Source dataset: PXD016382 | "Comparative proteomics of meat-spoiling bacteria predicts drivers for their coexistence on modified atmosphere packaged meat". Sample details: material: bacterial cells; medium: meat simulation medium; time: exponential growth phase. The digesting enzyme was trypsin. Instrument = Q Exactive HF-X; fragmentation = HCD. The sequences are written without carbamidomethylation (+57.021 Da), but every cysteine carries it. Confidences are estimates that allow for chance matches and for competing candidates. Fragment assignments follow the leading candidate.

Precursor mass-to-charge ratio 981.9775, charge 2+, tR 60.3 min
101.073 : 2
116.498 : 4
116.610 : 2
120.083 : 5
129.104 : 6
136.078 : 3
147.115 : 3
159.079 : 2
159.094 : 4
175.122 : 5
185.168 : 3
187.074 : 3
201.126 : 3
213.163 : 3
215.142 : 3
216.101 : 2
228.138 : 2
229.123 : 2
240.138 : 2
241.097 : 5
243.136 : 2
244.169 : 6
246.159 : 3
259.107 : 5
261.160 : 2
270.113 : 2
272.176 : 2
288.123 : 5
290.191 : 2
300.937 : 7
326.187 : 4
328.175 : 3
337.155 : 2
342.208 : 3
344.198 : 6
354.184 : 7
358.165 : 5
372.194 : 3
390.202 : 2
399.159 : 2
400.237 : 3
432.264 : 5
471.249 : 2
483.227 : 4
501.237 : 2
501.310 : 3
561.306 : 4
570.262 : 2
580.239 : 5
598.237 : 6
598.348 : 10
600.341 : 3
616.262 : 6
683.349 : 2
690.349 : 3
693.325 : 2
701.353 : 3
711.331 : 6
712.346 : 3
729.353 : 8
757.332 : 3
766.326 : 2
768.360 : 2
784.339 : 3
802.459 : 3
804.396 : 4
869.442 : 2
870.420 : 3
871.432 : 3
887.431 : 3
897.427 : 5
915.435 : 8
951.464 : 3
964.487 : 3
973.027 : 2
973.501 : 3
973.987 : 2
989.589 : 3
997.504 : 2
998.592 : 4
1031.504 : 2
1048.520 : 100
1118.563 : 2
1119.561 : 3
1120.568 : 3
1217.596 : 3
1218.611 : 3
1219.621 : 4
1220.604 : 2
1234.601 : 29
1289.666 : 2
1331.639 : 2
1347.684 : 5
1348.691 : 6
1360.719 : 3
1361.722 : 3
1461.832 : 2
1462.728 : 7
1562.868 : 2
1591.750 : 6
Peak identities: immonium F = 120.083, immonium W = 159.094, y1 = 175.122, internal SI = 201.126, internal IE-28 = 215.142, internal DL = 229.123, b4-18 = 241.097, internal IE = 243.136, y2 = 246.159, b4 = 259.107, a5 = 344.198, b5-18 = 354.184, internal IED = 358.165, b5 = 372.194, y4 = 432.264, internal IEDL = 471.249, b6-18 = 483.227, b6 = 501.237, y5 = 561.306, b7 = 616.262, y6 = 690.349, a8 = 701.353, b8-18 = 711.331, b8 = 729.353, y7 = 804.396, y15-18(2+) = 887.431, b9-18 = 897.427, b9 = 915.435, y8 = 951.464, y9-17 = 1031.504, y9 = 1048.520, y10 = 1234.601, y11 = 1347.684, y11 isotope = 1348.691, y12 = 1462.728, y13 = 1591.750
Candidate: GGGSIEDLWPFNEESVAR
Reliability: near certain
Other contenders: nothing close
Modified residues: none
Error: +14.5 ppm
Matched intensity: 59%
Backbone bonds with an ion: 13 of 17
Order not fixed by the main ion series: G1-S4, S15-V16